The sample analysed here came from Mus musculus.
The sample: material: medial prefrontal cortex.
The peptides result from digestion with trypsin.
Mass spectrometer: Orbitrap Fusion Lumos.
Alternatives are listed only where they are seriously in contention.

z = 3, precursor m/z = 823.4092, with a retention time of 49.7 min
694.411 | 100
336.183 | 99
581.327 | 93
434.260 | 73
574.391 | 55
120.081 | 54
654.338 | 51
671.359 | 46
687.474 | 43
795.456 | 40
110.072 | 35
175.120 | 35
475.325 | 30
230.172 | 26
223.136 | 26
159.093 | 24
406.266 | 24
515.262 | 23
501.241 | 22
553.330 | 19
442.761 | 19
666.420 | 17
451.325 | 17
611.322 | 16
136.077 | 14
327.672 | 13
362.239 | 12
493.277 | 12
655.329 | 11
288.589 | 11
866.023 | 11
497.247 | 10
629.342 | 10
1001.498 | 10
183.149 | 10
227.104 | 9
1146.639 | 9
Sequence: [+304.2071]-GLVIFC[+57.0215]WGDDTNDPENRR
ID confidence: 90%
Molecular formula: C100[13C]7H163N29[15N]2O34S; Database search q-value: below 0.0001; Protein: Glycerophosphocholine phosphodiesterase GPCPD1 (Gpcpd1, Q8C0L9); Location: 582-599; Order not shown by the fragments: F5-D10, T11-D13, P14-E15, N16-R17
Interpreted peaks: 120.081 [immonium F] | 159.093 [immonium W] | 175.120 [y1] | 223.136 [y3^2] | 227.104 [int(PE)] | 327.672 [y5-NH3^2] | 336.183 [y5^2] | 362.239 [b1] | 475.325 [b2] | 497.247 [int(PENR)] | 501.241 [y8^2] | 574.391 [b3] | 654.338 [y5-NH3] | 671.359 [y5] | 687.474 [b4] | 1001.498 [y8]